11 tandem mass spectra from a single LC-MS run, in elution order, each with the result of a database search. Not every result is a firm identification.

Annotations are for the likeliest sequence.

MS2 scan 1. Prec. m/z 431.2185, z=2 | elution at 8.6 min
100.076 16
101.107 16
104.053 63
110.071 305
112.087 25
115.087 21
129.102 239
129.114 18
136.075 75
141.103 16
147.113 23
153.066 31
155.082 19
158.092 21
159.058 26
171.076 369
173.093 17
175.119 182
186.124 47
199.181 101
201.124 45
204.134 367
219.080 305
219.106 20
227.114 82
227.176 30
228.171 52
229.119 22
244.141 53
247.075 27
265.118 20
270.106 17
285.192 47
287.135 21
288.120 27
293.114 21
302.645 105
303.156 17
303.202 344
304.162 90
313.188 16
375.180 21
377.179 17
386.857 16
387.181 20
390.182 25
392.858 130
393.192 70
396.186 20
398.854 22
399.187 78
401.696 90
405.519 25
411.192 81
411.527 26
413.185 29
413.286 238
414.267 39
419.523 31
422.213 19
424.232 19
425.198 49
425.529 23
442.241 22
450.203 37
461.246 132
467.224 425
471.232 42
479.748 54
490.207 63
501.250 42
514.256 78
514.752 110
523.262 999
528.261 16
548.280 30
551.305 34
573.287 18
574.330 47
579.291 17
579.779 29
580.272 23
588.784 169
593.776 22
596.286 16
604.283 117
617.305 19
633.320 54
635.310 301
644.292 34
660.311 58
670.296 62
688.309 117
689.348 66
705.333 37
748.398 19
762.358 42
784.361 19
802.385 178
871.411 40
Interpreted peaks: {"Imm-R-NH3": 112.087, "Imm-R": 129.114, "y1-NH3": 158.092, "y1": 175.119, "a2": 201.124, "b2": 229.119, "y2-NH3": 287.135, "y2": 304.162, "prec-H2O^2": 422.213, "y5": 633.320, "y6": 762.358}
Ranked matches:
* VEEVTER | low
Looks chimeric with: DMSRPTHYER (3+), giving b2 247.075, y3 467.224, b4 490.207, y4 604.283, b6 688.309, y5 705.333, y6 802.385

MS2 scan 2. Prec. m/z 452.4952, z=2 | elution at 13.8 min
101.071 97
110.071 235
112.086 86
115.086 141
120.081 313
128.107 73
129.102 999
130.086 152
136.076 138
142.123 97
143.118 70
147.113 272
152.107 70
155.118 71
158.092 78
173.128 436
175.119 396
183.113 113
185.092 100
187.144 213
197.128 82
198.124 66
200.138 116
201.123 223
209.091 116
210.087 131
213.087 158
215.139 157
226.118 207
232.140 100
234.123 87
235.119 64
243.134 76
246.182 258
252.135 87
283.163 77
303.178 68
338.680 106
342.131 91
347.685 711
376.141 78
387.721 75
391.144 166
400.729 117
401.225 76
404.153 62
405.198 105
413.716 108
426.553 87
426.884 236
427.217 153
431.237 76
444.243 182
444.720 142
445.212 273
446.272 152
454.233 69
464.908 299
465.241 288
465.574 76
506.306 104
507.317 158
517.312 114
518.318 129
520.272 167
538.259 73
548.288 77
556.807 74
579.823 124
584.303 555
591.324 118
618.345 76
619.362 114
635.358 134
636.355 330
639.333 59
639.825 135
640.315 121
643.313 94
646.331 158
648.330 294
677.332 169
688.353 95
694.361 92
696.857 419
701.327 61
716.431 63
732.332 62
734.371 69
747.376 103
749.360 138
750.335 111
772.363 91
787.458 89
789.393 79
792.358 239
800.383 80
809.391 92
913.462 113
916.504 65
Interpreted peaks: -
Ranked matches: unidentified

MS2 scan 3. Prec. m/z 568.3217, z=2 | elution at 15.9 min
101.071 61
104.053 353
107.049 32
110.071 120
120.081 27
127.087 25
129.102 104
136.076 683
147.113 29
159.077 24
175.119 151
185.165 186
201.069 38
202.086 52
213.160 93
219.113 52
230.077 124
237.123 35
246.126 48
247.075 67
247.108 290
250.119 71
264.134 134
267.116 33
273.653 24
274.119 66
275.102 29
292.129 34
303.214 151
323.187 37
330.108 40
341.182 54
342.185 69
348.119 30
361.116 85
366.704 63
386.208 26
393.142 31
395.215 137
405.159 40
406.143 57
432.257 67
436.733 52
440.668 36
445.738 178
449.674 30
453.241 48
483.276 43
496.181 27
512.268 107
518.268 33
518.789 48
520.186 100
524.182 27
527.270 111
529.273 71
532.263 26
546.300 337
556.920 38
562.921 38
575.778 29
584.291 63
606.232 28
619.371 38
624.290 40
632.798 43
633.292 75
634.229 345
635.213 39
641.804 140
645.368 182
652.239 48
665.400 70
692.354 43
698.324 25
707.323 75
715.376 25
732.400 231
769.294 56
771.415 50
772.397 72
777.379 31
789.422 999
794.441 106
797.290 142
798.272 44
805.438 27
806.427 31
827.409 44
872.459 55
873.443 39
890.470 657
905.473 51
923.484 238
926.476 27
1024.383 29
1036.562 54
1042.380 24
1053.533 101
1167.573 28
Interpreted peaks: {"y1-H2O": 129.102, "Imm-Y": 136.076, "y1": 147.113, "a2": 185.165, "b2": 213.160, "y9^2": 518.789, "y6": 665.400, "y7": 794.441, "y8-H2O": 905.473, "y8": 923.484, "y9": 1036.562}
Ranked matches:
* VLEEGGYKIK | medium
Looks chimeric with: QYMDNYTGSVNEKR (3+), giving y1 175.119, b2 292.129, y2 303.214, y3 432.257, y4 546.300, y5 645.368, b5 652.239, y6 732.400, y7 789.422, y8 890.470, y9 1053.533, y10 1167.573

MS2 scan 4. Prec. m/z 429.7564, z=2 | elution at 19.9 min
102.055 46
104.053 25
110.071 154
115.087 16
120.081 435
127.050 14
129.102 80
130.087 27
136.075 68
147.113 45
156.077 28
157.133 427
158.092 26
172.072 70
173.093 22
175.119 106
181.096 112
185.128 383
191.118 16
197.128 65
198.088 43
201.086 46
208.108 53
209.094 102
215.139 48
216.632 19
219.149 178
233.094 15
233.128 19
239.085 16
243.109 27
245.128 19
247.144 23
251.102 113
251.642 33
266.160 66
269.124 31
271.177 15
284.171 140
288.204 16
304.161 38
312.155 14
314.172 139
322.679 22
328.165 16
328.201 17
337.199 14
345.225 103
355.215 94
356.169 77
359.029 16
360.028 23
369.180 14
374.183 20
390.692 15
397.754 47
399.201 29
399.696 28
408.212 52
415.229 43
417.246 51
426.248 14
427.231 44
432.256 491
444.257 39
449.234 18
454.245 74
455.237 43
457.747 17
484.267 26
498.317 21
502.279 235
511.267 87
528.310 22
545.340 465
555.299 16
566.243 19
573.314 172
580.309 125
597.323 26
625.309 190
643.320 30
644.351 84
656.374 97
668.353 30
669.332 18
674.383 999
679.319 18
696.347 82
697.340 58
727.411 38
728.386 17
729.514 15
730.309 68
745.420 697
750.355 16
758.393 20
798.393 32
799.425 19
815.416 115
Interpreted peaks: {"Imm-E": 102.055, "a2": 157.133, "y1-NH3": 158.092, "internal-AE-CO": 173.093, "y1": 175.119, "b2": 185.128, "internal-AE": 201.086, "y4^2": 216.632, "y2-NH3": 271.177, "y2": 288.204, "b3": 314.172, "y3-NH3": 328.201, "y3": 345.225, "y4-NH3": 415.229, "y4": 432.256, "y5-NH3": 528.310, "y5": 545.340, "y6-H2O": 656.374, "y6": 674.383, "y7-H2O": 727.411, "y7": 745.420}
Ranked matches:
* LAEISGIR | high
Calculated mass: 857.4971 Da
Backbone bonds with an ion: 7 of 7
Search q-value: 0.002
Looks chimeric with: QPFVGNAAFAHK (3+), giving y1 147.113, y2 284.171, y4 502.279, y5 573.314, b6 643.320, y6 644.351, y7 758.393, y8 815.416

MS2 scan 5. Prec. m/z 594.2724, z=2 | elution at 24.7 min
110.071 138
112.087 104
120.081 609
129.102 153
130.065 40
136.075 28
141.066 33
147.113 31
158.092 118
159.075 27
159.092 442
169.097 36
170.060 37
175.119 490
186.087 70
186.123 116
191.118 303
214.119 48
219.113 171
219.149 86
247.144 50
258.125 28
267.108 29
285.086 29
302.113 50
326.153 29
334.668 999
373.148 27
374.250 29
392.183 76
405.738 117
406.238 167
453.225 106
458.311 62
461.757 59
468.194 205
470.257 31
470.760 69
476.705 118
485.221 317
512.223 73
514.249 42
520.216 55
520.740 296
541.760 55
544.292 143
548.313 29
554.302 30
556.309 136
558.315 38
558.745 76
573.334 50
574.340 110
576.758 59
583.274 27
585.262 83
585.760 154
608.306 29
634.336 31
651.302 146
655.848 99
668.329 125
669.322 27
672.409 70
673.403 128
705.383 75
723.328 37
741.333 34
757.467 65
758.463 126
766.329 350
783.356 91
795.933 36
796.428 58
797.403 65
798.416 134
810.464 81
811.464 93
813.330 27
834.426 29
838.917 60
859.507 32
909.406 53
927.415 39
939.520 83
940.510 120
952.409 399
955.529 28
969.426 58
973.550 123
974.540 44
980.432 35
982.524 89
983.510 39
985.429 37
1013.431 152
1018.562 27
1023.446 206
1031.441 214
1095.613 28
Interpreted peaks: -
Ranked matches: unknown

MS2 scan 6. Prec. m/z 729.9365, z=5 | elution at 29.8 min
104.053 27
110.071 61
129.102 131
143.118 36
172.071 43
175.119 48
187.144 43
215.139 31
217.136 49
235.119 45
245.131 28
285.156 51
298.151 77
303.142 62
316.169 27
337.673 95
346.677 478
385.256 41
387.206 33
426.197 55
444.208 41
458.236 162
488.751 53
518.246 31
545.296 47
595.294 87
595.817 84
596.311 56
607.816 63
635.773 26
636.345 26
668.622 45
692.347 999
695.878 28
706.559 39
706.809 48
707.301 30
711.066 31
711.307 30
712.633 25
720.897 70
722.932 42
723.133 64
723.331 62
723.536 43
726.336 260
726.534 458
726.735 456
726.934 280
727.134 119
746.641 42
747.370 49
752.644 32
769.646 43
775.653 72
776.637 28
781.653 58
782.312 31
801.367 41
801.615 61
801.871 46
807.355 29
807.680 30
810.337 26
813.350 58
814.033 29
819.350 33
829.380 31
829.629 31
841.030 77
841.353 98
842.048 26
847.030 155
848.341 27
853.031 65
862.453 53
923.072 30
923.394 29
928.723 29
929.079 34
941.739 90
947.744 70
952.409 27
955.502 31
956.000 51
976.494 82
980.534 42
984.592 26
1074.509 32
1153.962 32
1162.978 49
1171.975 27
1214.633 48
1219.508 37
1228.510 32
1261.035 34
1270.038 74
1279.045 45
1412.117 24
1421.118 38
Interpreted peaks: -
Ranked matches: unassigned

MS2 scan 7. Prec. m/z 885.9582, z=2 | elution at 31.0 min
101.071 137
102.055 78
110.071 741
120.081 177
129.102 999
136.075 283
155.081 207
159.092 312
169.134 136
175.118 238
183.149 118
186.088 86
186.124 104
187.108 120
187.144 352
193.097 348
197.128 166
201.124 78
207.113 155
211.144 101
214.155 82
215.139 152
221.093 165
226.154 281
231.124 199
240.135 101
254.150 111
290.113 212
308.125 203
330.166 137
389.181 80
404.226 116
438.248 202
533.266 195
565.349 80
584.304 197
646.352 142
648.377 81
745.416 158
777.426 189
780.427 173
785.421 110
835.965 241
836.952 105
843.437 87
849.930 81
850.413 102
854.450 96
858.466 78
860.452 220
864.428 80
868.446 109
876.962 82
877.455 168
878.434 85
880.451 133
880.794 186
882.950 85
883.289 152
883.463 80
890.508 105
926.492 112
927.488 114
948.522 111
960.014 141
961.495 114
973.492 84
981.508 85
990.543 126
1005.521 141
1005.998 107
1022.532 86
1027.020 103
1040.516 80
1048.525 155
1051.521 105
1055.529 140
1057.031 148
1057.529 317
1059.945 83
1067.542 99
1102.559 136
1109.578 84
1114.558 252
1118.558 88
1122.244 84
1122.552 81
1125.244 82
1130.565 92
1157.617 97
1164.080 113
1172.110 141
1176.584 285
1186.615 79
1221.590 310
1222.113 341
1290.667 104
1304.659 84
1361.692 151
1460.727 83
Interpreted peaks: -
Ranked matches: unidentified

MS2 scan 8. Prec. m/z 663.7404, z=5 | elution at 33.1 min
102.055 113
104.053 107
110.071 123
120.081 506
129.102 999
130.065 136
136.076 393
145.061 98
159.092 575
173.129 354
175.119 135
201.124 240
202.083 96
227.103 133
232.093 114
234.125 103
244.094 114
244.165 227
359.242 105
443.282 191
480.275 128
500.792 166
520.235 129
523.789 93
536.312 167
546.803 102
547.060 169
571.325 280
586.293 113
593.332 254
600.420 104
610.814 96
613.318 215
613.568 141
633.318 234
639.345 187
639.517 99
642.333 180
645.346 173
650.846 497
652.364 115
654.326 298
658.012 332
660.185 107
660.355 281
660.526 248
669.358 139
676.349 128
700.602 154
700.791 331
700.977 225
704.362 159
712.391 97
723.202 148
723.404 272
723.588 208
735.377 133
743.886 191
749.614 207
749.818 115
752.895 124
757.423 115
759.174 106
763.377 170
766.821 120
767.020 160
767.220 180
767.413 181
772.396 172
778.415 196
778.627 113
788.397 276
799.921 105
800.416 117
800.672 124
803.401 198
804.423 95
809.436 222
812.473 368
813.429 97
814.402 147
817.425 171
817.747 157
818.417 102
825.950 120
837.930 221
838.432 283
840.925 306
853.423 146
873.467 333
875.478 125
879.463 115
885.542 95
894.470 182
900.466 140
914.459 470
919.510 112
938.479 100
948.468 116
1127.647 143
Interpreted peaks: -
Ranked matches: no peptide assigned

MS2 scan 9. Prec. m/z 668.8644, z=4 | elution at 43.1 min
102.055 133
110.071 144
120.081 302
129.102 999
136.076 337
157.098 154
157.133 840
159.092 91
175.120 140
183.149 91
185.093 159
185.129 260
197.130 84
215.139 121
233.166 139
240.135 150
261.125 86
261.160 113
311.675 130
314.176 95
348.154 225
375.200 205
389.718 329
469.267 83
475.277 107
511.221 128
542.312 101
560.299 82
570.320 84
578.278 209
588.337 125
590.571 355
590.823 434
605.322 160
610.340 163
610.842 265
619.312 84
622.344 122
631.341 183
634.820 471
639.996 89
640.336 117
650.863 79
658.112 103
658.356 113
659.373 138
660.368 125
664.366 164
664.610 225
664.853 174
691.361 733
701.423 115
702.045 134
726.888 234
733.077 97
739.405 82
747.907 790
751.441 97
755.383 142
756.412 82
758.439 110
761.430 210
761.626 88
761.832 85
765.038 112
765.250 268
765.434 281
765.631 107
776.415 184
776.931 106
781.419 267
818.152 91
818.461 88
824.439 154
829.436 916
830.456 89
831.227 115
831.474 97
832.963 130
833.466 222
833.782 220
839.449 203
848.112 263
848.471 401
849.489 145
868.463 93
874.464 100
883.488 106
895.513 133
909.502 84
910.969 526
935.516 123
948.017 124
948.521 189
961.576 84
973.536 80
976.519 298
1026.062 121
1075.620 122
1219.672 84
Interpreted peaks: -
Ranked matches: none found
A peptide near this m/z would explain some peaks: FLNIFISPIGSK (2+), giving b2 261.160, b3 375.200, y6 588.337, y7 701.423, y9 961.576, y10 1075.620

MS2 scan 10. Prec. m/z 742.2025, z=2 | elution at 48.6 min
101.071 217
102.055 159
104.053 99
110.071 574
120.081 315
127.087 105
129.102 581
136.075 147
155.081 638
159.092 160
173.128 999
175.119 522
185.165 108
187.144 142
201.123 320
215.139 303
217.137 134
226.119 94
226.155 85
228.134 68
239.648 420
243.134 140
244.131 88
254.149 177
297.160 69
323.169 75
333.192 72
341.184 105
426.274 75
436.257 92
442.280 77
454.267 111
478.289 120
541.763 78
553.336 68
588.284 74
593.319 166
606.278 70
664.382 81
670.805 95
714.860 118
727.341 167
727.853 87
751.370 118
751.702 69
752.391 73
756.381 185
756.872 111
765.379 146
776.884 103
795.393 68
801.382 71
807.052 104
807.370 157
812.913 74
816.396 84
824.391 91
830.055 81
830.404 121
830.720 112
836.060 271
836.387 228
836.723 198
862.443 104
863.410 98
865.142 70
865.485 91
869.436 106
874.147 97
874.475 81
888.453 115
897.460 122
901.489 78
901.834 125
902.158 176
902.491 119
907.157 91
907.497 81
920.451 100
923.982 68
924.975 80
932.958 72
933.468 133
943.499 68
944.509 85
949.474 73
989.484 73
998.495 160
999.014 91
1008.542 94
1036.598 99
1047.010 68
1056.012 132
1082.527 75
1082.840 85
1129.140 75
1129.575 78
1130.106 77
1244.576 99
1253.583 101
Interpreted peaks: -
Ranked matches: not identified

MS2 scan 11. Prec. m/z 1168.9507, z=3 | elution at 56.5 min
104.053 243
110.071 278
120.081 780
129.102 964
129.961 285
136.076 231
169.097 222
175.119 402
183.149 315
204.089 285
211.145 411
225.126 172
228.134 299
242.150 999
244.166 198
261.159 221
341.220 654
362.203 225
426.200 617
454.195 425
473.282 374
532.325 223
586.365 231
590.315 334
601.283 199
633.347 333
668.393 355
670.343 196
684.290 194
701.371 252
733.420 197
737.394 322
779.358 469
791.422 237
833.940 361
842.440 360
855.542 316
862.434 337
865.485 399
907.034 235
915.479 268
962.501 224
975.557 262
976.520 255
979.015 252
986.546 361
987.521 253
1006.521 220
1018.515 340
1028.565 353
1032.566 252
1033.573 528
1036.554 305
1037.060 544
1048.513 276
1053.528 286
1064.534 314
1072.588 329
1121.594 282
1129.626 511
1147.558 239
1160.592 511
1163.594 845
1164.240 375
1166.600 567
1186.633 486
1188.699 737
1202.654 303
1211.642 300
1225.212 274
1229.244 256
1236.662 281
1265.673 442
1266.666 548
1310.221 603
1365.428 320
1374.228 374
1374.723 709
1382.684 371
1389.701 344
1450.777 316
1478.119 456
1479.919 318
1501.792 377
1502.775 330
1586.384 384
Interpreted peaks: -
Ranked matches: no confident match

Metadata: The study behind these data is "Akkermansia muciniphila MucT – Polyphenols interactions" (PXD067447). The sample was prepared from Akkermansia muciniphila ATCC BAA-835. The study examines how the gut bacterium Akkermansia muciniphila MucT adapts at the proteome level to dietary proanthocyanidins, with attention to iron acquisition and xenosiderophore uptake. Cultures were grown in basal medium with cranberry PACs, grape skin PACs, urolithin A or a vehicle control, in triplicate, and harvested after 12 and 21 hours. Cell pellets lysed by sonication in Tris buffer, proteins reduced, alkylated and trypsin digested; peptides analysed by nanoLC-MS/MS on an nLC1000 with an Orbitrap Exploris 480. The sample: strain: MucT (ATCC BAA-835); material: cells; medium: basal medium; treatment: vehicle control; time: 21 h. Proteins were digested with trypsin. Fragmentation was carried out by HCD, with Orbitrap Exploris 480 as the instrument.